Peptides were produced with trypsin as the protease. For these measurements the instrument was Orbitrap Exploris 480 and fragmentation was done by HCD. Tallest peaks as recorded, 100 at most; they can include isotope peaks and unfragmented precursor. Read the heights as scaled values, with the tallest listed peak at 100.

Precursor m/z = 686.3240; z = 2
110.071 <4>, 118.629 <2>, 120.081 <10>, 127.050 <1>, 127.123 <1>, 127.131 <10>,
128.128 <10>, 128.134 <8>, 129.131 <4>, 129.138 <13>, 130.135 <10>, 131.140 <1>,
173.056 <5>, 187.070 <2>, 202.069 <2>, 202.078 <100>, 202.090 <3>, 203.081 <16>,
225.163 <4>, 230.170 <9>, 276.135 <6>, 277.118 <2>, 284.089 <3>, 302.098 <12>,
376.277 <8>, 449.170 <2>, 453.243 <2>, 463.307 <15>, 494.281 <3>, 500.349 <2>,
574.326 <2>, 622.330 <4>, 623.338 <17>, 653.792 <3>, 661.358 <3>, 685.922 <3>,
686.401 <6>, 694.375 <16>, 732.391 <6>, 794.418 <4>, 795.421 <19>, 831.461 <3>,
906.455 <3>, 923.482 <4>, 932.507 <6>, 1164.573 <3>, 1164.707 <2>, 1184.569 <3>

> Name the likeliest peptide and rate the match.
DGEFQTAC(+57.02)SK(+229.16) (confidence 0.99)

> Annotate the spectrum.
- F immonium, 120.081
- reporter ion, 127.123
- reporter ion, 127.131
- reporter ion, 128.128
- reporter ion, 128.134
- reporter ion, 129.131
- reporter ion, 129.138
- reporter ion, 130.135
- reporter ion, 131.140
- b2, 173.056
- whole tag, 230.170
- b3-H2O, 284.089
- b3, 302.098
- y1, 376.277
- b4, 449.170
- y6-H2O(2+), 453.243
- y2, 463.307
- y3, 623.338
- y4, 694.375
- y5, 795.421
- y6-NH3, 906.455
- y6, 923.482

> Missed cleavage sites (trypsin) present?
Count: 0.

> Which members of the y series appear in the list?
y1, y2, y3, y4, y5 and y6.

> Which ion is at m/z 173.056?
The ion b2 gives the peak at m/z 173.056; it corresponds to the first 2 residues (DG), charge 1+.

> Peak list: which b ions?
b2, b3 and b4.